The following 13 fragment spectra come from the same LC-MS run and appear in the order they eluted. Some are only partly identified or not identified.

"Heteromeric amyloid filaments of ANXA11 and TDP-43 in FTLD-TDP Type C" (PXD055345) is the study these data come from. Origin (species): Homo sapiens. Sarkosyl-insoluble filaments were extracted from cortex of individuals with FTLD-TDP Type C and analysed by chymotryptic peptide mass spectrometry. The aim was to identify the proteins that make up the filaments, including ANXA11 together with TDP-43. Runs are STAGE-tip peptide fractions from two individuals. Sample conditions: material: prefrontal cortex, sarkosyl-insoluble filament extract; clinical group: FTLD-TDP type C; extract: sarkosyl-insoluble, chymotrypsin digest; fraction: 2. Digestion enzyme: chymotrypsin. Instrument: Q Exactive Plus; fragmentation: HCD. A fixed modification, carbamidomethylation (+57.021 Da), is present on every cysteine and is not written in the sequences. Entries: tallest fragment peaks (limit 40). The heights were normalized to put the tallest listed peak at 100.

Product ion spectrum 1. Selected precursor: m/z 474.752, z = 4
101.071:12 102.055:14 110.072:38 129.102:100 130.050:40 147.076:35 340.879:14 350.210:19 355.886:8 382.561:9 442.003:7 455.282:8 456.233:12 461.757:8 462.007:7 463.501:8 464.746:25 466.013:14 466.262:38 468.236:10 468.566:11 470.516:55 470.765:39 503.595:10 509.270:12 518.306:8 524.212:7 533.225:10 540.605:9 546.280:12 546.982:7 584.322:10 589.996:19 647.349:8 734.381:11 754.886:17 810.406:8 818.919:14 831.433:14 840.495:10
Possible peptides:
1. KKALEEETKNHEAQIQ 0.90
Annotation:
Q immonium	101.071
E immonium	102.055
H immonium	110.072
b2++	129.102
y1-NH3	130.050
y1	147.076
b13+++	503.595
b14+++	546.280
b13++	754.886
b14-NH3++	810.406
b14++	818.919

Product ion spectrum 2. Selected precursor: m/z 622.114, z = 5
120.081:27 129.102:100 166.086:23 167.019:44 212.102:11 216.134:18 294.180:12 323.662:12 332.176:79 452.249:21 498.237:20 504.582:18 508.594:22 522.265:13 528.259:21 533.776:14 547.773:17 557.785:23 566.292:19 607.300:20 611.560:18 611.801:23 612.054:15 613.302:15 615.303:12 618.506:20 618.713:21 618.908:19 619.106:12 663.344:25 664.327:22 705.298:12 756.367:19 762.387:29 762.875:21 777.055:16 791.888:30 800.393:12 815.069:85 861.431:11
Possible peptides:
1. STDKGESLGIKHEEAPGHRPTTNPNASKF picked at isotope +1 0.90
Annotation:
F immonium	120.081
y1	166.086
int NP	212.102
int SK	216.134
y2	294.180
y6-NH3++	323.662
y6++	332.176
y4	452.249
b14+++	504.582
y14+++	508.594
b15+++	528.259
y5	566.292
p-NH3^5	618.506
y6	663.344
b7	705.298
b14++	756.367
y14++	762.387
b22+++	777.055
b15++	791.888
b23+++	815.069

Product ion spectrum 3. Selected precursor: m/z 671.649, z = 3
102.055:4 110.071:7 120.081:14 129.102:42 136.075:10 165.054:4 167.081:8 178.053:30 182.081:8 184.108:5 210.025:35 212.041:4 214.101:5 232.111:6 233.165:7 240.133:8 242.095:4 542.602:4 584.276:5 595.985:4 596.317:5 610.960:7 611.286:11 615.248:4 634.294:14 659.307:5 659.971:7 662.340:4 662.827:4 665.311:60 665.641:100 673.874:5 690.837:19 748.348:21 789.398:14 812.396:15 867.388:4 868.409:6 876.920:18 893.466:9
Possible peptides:
1. QMEKDIAMEQERNARY picked at isotope +1 0.90
Annotation:
E immonium	102.055
Y immonium	136.075
y1	182.081
a2	232.111
b2-H2O	242.095
b5-NH3	615.248
y10++	634.294
y5-NH3	662.340
p-H2O+++	665.311
p-NH3+++	665.641
y11++	690.837
y12++	748.348
y13++	812.396
y14-NH3++	868.409
y14++	876.920

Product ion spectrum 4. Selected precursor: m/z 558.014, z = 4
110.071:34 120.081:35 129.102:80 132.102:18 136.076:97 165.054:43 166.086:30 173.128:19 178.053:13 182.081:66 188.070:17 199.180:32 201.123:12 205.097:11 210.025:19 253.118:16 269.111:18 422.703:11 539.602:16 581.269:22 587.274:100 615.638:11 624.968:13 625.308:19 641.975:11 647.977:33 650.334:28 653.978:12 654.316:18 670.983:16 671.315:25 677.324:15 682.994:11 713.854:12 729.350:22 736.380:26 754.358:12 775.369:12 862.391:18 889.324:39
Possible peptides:
1. ERQLSDIEERHNHDLSSY picked at isotope +1 0.90
Annotation:
H immonium	110.071
Y immonium	136.076
y1	182.081
y2	269.111
b14+++	587.274
b15+++	624.968
b15+++ iso1	625.308
b16+++	653.978
b16+++ iso1	654.316
b17+++	682.994
b6	729.350
b12++	754.358

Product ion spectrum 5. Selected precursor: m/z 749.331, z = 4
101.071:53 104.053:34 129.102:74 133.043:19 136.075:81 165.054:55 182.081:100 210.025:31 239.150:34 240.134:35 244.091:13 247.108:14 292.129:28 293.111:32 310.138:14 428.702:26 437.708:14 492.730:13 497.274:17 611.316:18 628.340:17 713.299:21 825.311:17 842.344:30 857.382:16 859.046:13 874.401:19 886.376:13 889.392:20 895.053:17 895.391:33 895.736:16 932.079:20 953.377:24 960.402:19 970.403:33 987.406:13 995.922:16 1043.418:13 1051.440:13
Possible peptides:
1. QKASVNMDQAMVKSESCQQERSCQY picked at isotope +2 0.90
Annotation:
a1	101.071
M immonium	104.053
C(cam) immonium	133.043
Y immonium	136.075
y1	182.081
b2-H2O	239.150
b2-NH3	240.134
int DQ	244.091
y2-H2O	292.129
y2-NH3	293.111
y2	310.138
b8-H2O++	428.702
b8++	437.708
b9-H2O++	492.730
b5-NH3	497.274
b6-NH3	611.316
b6	628.340
y5	713.299
y6-NH3	825.311
y6	842.344
b8-NH3	857.382
b8	874.401
y14-NH3++	886.376
b23+++	895.053
b23+++ iso1	895.391
y7-NH3	953.377
y15++	960.402
y7	970.403
y16-NH3++	987.406
y16++	995.922
y17-NH3++	1051.440

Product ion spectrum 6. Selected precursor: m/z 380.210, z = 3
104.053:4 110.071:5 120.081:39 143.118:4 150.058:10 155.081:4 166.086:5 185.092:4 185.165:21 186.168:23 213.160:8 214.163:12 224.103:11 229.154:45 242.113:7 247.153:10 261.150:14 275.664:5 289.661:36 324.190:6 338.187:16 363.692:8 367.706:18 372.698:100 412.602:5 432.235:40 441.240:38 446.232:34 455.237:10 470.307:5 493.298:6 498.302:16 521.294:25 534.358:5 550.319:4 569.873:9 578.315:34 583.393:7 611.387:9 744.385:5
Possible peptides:
1. RLGGHGPSFPL picked at isotope +1 0.85
Annotation:
H immonium	110.071
F immonium	120.081
int GP	155.081
int PS	185.092
int GPS-H2O	224.103
y2	229.154
int GPS	242.113
b5++	261.150
b6++	289.661
b7++	338.187
b8-H2O++	372.698
b9-H2O++	446.232
b9++	455.237
a5	493.298
b5	521.294
a6	550.319
b6	578.315
b8-H2O	744.385

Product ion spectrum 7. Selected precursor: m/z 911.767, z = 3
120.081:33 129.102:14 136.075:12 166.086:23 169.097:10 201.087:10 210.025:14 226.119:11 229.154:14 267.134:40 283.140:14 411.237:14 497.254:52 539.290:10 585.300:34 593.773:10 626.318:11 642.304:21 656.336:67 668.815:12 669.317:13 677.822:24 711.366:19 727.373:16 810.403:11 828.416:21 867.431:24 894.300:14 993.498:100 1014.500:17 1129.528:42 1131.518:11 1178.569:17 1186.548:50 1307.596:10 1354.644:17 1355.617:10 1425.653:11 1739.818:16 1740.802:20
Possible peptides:
1. RLAEDAPNFDGPAAEGQPGQKQSTTF picked at isotope +1 0.99
Annotation:
F immonium	120.081
y1	166.086
int AP	169.097
int AE	201.087
int QP	226.119
y2	267.134
int APN	283.140
int PGQK	411.237
y9++	497.254
int PGQKQ	539.290
b5	585.300
b11++	593.773
b12++	642.304
b6	656.336
b13-H2O++	668.815
b13-H2O++ iso1	669.317
b13++	677.822
y6	711.366
b8	867.431
y9	993.498
b9	1014.500
b10	1129.528
y11	1178.569
b11	1186.548
b13	1354.644

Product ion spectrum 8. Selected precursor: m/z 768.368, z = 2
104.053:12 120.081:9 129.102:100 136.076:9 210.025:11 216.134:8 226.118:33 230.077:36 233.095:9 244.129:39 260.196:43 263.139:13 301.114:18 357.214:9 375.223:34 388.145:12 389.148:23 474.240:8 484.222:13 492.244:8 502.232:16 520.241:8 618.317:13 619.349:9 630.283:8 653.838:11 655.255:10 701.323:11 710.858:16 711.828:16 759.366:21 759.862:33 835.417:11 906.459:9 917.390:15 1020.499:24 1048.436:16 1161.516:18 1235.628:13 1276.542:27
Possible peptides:
1. DNASKNASEMIDKL 0.99
Annotation:
M immonium	104.053
int SK	216.134
b2	230.077
int DK	244.129
y2	260.196
b3	301.114
y3-H2O	357.214
y3	375.223
b4	388.145
y11++	618.317
y5	619.349
b6	630.283
y12++	653.838
b7	701.323
y13++	710.858
p-H2O++	759.366
p-NH3++	759.862
y7	835.417
y8	906.459
b9	917.390
y9	1020.499
b10	1048.436
b11	1161.516
y11	1235.628
b12	1276.542

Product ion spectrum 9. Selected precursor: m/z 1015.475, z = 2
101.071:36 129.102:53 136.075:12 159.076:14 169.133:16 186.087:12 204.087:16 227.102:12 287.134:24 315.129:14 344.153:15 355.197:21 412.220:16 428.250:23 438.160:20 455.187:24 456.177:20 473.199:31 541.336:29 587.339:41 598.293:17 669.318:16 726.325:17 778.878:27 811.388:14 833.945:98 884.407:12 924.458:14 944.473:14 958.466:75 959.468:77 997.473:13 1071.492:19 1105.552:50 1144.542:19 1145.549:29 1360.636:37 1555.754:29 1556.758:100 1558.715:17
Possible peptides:
1. TGQGEPVSQ(+0.98)WPCNPEKTL picked at isotope +1 0.70
2. TGQGEPVSQWPCNPEKTL picked at isotope +2 0.20
Annotation, assuming the first:
Q immonium	101.071
b2	159.076
int GQ	186.087
int EP	227.102
b3	287.134
int QGE	315.129
b4	344.153
int PEK	355.197
b5-H2O	455.187
b5-NH3	456.177
b5	473.199
y5	587.339
b7	669.318
int PCNPEK	726.325
y13++	778.878
y8	958.466
y8 iso1	959.468
y9	1144.542
y9 iso1	1145.549
y11	1360.636
y13	1556.758

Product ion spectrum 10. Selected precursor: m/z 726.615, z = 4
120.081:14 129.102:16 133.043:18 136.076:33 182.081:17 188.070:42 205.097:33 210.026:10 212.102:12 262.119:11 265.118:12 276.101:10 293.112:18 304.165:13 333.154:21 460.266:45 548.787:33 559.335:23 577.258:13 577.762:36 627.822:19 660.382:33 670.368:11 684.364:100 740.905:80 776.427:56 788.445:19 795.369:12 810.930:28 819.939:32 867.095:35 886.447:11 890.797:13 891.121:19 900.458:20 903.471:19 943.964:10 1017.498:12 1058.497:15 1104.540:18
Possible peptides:
1. VRMVRPNQDGTLIASCSNDQTVRVW picked at isotope +1 0.98
Annotation:
b2-NH3++	120.081
C(cam) immonium	133.043
y1	205.097
int PN	212.102
y2	304.165
y3	460.266
b9++	548.787
y4	559.335
b11++	627.822
y5	660.382
b12++	684.364
b13++	740.905
b14++	776.427
y6	788.445
b15-H2O++	810.930
b15++	819.939
b23+++	867.095
y7-NH3	886.447
y7	903.471
y9	1104.540

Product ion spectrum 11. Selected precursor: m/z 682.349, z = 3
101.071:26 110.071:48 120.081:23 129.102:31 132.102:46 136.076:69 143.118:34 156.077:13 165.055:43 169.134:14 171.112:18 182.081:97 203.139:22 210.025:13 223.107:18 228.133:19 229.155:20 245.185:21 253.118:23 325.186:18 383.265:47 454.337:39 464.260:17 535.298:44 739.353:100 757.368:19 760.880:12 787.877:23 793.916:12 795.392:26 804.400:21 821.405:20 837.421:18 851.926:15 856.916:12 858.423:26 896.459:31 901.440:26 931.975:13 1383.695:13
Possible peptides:
1. GLQCTRAAPLDSIHSLAAY picked at isotope +1 0.90
Annotation:
Q immonium	101.071
H immonium	110.071
Y immonium	136.076
a2	143.118
b2	171.112
y1	182.081
y2	253.118
b14++	760.880
b15-H2O++	795.392
b15++	804.400
b8	858.423
b17++	896.459
b18++	931.975
b13	1383.695

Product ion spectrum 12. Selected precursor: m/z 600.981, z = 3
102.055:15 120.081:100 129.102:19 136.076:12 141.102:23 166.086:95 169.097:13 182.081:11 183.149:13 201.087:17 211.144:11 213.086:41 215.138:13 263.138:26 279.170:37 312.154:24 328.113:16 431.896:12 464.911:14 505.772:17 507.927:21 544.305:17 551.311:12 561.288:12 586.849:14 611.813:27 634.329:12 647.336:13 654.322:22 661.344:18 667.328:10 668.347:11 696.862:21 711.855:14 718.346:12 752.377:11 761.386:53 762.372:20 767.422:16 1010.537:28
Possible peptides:
1. PAGGRAGSLKDPDVAELF picked at isotope +1 0.99
Annotation:
E immonium	102.055
F immonium	120.081
a2	141.102
y1	166.086
b2	169.097
int AE	201.087
int DP	213.086
y2	279.170
int PDV	312.154
int DPD	328.113
b11++	505.772
b13++	611.813
b14++	661.344
b15++	696.862
b16-H2O++	752.377
b16++	761.386
b9	767.422
b11	1010.537

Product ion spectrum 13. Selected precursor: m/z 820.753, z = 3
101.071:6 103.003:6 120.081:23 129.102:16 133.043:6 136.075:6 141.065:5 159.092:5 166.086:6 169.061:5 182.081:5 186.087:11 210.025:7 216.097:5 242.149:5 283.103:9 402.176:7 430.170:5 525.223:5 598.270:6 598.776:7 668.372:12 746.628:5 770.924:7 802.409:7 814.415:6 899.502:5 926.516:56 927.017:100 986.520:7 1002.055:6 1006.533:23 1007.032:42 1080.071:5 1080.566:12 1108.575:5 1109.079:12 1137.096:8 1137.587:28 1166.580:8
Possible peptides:
1. ANGGFCPITGERVLSPEAVRNTL picked at isotope +2 0.80
2. AN(+0.98)GGFCPITGERVLSPEAVRNTL picked at isotope +1 0.10
Annotation, assuming the first:
F immonium	120.081
C(cam) immonium	133.043
b2-NH3	169.061
b2	186.087
b4-NH3	283.103
b5-NH3	430.170
y14++	770.924
p-NH3+++	814.415
y8	899.502
y17++	926.516
y17++ iso1	927.017
y9	986.520
y18++	1006.533
y18++ iso1	1007.032
y19++	1080.071
y19++ iso1	1080.566
y20++	1108.575
y20++ iso1	1109.079
y21++	1137.096